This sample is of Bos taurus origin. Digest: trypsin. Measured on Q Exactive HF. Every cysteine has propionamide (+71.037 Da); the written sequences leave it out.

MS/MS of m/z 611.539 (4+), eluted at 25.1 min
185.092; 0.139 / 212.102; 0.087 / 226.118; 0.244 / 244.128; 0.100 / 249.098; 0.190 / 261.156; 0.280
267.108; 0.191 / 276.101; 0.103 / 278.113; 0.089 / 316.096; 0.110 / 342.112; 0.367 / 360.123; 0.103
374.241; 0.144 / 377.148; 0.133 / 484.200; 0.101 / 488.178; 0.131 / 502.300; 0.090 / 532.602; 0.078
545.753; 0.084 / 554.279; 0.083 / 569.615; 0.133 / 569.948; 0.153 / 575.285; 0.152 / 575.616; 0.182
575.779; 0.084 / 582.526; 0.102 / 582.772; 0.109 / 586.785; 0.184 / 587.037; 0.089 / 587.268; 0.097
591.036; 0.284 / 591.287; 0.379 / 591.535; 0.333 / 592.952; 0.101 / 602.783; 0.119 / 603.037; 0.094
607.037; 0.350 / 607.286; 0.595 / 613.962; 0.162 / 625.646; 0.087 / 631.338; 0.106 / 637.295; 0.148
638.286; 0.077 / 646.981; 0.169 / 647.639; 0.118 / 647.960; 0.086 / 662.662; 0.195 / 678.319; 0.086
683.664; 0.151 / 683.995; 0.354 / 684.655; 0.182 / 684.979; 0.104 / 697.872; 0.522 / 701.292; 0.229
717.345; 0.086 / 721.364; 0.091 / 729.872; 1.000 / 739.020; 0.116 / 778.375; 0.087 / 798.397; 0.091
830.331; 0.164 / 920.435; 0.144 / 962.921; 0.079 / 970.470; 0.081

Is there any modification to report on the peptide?
Yes. Mods: oxidation on M3 and oxidation on M15.

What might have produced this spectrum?
1) QTM[Oxidation]QVDEHPRPQTTM[Oxidation]EQLNK (0.99)

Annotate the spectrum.
261.156 (y2) | 374.241 (y3) | 502.300 (y4) | 631.338 (y5) | 778.375 (y6) | 729.872 (y12^2) | 798.397 (y13^2) | 532.602 (y13^3) | 575.616 (y14^3) | 920.435 (y15^2) | 613.962 (y15^3) | 646.981 (y16^3) | 377.148 (b3) | 244.128 (y2-NH3) | 697.872 (y12-CH4SO^2) | 721.364 (y12-NH3^2) | 212.102 (b2-H2O) | 360.123 (b3-NH3) | 488.178 (b4-NH3) | 701.292 (b6-H2O) | 830.331 (b7-H2O) | 484.200 (b8-H2O^2) | 962.921 (b16-NH3^2) | 607.037 (p-H2O^4) | 607.286 (p-NH3^4) | 226.118 (PQ internal) | 249.098 (EH-H2O internal) | 267.108 (EH internal) | 276.101 (M[Oxidation]Q internal)

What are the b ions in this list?
b3.

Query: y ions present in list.
y2, y3, y4, y5, y6, y12, y13, y14, y15 and y16.

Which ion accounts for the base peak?
m/z 729.872 corresponds to y12^2, i.e. the last 12 residues (PRPQTTMEQLNK), charge 2+.

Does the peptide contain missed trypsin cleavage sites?
Missed sites: 0.